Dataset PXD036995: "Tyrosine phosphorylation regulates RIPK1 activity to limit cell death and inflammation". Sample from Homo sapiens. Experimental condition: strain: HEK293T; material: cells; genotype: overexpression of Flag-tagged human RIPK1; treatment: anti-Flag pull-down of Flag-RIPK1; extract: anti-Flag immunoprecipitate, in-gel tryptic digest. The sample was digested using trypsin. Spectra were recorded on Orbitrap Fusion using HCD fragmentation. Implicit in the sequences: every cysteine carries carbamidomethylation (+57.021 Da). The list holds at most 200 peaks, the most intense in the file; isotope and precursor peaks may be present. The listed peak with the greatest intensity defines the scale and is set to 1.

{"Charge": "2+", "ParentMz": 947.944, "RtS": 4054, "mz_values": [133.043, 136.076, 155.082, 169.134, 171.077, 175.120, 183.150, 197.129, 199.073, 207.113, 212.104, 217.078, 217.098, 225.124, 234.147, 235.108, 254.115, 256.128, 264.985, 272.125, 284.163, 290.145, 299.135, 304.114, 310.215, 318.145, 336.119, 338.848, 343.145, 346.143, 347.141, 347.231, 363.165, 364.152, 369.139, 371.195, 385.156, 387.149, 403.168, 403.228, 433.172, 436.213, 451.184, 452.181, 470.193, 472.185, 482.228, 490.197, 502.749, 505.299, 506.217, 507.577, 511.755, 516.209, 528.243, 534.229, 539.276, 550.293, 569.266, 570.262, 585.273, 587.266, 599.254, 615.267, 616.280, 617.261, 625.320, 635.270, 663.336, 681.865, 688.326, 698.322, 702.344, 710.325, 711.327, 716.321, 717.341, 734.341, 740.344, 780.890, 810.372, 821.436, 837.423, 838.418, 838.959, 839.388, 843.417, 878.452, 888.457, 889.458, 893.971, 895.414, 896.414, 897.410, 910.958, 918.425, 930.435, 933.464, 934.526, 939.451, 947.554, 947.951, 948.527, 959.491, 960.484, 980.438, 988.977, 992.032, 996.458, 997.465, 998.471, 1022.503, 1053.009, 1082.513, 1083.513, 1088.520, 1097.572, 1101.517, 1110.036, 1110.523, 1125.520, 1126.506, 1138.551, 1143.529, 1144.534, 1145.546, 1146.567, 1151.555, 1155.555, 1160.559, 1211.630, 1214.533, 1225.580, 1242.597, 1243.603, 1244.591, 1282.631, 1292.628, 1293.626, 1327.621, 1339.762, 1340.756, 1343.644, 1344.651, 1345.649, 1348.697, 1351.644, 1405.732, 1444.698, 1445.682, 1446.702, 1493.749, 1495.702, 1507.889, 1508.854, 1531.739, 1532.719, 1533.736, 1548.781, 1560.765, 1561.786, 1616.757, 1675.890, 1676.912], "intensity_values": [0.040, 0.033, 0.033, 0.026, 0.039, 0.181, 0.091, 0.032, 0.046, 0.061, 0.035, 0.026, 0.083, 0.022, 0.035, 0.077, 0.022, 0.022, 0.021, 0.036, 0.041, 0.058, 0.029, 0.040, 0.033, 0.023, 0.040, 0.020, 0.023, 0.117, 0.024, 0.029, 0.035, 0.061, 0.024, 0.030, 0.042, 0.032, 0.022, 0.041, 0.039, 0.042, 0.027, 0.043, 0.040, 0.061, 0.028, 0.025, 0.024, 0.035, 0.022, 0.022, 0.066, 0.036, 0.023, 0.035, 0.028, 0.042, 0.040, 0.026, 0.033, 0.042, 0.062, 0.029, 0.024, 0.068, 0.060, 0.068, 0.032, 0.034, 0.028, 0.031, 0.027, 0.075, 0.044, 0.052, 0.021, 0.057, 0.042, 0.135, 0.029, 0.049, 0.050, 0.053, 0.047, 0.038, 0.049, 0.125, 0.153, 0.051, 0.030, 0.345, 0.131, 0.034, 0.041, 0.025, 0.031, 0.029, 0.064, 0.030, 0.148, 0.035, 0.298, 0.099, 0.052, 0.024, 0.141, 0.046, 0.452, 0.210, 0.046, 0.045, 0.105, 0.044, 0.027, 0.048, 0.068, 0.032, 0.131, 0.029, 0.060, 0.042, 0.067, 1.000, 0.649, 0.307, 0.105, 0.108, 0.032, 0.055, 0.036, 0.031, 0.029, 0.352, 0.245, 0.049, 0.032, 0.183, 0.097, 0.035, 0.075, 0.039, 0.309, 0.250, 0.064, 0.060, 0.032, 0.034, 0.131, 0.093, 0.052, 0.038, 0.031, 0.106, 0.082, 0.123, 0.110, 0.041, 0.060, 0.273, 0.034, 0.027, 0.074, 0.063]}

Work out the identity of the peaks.
133.043 imm C(cam); 175.120 y_1; 207.113 a_2; 217.098 b_2-H2O; 235.108 b_2; 290.145 y_2; 304.114 internal SES; 346.143 b_3-H2O; 364.152 b_3; 403.228 y_3; 433.172 b_4-H2O; 451.184 b_4; 534.229 b_5-H2O; 550.293 y_4; 635.270 b_6-H2O; 710.325 y_5; 711.327 y_5 13C; 734.341 b_7-H2O; 895.414 y_7; 896.414 y_7 13C; 897.410 y_7 13C2; 996.458 y_8; 997.465 y_8 13C; 998.471 y_8 13C2; 1125.520 y_9-H2O; 1126.506 y_9-NH3; 1143.529 y_9; 1144.534 y_9 13C; 1145.546 y_9 13C2; 1225.580 y_10-NH3; 1242.597 y_10; 1243.603 y_10 13C; 1343.644 y_11; 1344.651 y_11 13C; 1345.649 y_11 13C2; 1444.698 y_12; 1531.739 y_13

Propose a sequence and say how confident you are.
FSESTTVFTGQCFIDR
Confidence: 0.99

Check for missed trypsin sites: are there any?
Zero missed sites.